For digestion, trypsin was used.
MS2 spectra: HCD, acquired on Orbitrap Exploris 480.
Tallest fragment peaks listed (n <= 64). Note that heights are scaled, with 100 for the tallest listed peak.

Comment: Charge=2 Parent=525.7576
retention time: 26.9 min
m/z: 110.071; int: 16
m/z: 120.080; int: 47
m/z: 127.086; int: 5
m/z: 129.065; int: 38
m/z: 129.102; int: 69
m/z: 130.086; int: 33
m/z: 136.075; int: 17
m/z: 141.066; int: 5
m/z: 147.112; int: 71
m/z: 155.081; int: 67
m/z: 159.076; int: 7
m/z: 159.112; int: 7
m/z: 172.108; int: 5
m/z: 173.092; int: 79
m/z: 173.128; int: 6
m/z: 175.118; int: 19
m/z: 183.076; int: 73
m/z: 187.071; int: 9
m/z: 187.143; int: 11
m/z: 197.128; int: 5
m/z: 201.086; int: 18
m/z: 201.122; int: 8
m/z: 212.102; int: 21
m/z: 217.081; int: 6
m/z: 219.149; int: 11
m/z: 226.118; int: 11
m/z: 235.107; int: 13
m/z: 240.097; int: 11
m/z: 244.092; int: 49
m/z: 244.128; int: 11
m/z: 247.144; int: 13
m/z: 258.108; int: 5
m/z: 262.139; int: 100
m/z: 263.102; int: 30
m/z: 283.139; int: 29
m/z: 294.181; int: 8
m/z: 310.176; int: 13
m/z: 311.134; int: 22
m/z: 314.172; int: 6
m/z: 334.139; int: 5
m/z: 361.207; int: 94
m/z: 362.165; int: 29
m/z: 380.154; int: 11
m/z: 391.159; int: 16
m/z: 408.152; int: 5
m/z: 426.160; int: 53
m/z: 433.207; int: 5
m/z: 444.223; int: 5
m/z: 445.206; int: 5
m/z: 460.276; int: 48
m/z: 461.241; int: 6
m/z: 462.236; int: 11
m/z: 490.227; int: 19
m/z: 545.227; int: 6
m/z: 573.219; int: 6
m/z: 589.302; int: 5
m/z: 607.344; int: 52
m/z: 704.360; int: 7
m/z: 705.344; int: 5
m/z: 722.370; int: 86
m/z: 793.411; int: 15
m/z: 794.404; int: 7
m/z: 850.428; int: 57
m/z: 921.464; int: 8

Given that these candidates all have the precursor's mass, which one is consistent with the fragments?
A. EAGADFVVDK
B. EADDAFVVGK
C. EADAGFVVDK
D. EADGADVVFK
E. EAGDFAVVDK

Answer: A

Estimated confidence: 99%
Fragment assignments:
ion	m/z
immonium F	120.080
int(AG)	129.065
y1-18	129.102
y1-17	130.086
y1	147.112
int(AD-28)	159.076
a2	173.092
b2-18	183.076
int(AD)	187.071
b2	201.086
int(FV-28)	219.149
int(DF-28)	235.107
b3-18	240.097
int(GAD)	244.092
y2-18	244.128
int(FV)	247.144
b3	258.108
y2	262.139
int(DF)	263.102
b4-18	311.134
int(VVD)	314.172
int(ADF)	334.139
y3	361.207
int(GADF)	391.159
b5-18	426.160
int(ADFV)	433.207
y4	460.276
y9^2	461.241
y5	607.344
y6-18	704.360
y6-17	705.344
y6	722.370
y7	793.411
y8	850.428
y9	921.464